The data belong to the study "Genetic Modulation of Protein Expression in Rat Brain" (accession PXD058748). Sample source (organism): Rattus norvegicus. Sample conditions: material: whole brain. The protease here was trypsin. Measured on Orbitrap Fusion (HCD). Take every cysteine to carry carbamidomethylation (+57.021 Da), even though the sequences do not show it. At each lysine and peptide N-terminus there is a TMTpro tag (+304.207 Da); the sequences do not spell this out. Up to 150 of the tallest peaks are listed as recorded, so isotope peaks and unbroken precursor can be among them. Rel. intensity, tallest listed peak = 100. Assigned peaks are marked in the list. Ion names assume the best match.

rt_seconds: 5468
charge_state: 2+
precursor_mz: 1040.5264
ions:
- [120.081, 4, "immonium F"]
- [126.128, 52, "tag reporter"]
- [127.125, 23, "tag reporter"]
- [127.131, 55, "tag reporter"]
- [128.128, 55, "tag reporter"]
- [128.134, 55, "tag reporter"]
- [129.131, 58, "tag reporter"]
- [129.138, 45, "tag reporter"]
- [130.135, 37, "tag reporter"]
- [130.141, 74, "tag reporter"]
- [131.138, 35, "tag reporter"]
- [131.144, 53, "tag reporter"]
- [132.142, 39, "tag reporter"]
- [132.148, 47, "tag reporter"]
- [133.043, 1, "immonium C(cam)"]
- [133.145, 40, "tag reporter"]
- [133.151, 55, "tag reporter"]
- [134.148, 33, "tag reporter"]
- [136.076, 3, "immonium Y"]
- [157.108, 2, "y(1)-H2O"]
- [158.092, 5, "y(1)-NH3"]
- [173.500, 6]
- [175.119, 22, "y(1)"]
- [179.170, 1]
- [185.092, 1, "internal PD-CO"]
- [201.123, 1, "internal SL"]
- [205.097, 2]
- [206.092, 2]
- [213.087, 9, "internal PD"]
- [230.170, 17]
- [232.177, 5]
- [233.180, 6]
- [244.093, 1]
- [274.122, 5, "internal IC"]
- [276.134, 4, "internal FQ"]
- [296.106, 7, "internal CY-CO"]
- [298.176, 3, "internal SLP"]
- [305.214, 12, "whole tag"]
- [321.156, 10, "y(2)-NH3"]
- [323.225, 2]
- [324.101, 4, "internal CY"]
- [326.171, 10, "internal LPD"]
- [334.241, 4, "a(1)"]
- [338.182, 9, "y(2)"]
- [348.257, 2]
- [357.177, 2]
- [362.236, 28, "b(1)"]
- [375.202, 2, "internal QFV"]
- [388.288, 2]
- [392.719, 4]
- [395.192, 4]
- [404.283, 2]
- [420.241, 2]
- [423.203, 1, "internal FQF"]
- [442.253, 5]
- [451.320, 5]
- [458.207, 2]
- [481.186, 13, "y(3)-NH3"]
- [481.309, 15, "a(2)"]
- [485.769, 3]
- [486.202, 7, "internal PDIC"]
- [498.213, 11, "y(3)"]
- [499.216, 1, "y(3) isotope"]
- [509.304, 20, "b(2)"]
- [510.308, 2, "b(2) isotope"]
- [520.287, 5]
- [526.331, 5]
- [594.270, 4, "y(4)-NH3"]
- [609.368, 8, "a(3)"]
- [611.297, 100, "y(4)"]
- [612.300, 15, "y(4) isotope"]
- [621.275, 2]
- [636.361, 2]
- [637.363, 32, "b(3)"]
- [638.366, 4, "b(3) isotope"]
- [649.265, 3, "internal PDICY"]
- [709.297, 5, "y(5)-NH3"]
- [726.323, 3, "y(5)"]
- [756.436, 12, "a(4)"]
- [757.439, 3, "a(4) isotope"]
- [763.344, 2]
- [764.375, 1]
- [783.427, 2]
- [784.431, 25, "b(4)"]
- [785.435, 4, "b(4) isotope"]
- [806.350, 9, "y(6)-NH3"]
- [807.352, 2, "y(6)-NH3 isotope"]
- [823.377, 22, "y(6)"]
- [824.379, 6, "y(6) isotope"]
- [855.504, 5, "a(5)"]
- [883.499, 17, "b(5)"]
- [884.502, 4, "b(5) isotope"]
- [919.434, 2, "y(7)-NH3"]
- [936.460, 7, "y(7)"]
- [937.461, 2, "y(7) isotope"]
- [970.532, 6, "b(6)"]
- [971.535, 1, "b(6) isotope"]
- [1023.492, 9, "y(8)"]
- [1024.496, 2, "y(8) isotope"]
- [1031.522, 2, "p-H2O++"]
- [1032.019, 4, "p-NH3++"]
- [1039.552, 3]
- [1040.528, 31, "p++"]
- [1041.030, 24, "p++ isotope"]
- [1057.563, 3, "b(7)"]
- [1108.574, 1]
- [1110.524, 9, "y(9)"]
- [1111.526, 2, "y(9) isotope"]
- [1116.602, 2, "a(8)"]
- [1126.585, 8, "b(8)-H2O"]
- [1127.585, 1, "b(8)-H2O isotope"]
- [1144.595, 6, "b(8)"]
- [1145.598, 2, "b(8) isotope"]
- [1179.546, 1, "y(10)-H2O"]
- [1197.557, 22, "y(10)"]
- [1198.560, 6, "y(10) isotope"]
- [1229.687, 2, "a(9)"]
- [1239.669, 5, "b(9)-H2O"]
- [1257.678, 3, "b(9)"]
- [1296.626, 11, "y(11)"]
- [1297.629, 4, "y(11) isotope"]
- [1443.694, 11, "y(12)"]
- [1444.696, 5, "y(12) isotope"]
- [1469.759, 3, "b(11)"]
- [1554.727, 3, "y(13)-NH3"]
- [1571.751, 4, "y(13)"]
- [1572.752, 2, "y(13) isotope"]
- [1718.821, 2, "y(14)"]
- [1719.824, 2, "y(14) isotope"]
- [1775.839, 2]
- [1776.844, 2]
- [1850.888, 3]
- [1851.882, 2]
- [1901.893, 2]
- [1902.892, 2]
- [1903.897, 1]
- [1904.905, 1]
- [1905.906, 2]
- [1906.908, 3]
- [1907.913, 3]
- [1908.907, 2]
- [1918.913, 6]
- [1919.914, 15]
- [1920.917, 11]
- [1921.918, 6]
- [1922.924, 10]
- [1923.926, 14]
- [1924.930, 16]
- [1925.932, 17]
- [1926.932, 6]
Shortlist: {"GFQFVSSSLPDICYR": "firm"}
Calculated mass: 2079.0420 Da; Share of listed intensity explained: 87%; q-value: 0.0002; Neutral mass: 2079.038 Da; Residues whose order the peaks leave open: none